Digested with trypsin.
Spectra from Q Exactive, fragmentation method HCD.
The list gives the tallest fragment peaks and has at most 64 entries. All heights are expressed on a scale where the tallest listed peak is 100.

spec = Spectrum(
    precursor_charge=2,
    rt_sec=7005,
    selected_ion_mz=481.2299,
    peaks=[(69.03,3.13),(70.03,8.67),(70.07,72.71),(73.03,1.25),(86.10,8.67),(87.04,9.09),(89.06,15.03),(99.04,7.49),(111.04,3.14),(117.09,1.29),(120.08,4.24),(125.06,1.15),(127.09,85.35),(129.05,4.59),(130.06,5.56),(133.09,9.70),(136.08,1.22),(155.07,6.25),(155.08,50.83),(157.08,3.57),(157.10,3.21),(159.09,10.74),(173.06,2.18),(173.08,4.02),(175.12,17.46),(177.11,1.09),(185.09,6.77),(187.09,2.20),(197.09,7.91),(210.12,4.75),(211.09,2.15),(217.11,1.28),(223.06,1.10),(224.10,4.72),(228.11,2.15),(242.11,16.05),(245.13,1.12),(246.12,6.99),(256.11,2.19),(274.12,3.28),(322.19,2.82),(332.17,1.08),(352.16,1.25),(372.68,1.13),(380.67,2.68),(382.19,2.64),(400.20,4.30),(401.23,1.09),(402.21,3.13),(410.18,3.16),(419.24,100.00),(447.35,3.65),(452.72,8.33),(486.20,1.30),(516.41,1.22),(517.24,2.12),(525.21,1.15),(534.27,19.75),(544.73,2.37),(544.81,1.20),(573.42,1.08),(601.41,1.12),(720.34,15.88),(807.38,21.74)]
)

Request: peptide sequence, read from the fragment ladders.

The 2+ precursor ion, m/z 481.2299, has neutral mass 960.445 Da.

y series from the C-terminal end, starting value H2O + H+ (19.018):
y1 175.12: +156.10 = R
y2 322.19: +147.07 = F
y3 419.24: +97.05 = P
y4 534.27: +115.03 = D
y5 720.34: +186.07 = W
y6 807.38: +87.04 = S
How far from the last y ion to MH+? 154.07 = a gap that may be G + P (this step gives no order)

The b ladder begins at 1.007 (a proton) and is read from the N-terminus:
b2 155.08: +154.07 = a gap that may be G + P (this step gives no order)
b3 242.11: +87.03 = S

Reading, N- to C-terminus: [154.07 Da]SWDPFR (unresolved stretches are given as masses).

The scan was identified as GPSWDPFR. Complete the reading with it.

154.07 Da is GP, whose residues add up to 154.074.
The whole peptide comes to 960.445 Da, against 960.445 measured.

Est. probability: 99%
Labelled peaks:
  70.07 P immonium
  120.08 F immonium
  127.09 a2
  155.08 b2
  157.10 PS-CO internal
  159.09 W immonium
  175.12 y1
  185.09 PS internal
  224.10 b3-H2O
  242.11 b3
  245.13 PF internal
  246.12 SW-CO internal
  256.11 SW-H2O internal
  274.12 SW internal
  322.19 y2
  352.16 y5-NH3 2+
  402.21 y3-NH3
  410.18 b4-H2O
  419.24 y3
  452.72 y7 2+
  486.20 PSWD internal
  517.24 y4-NH3
  525.21 b5-H2O
  534.27 y4
  720.34 y5
  807.38 y6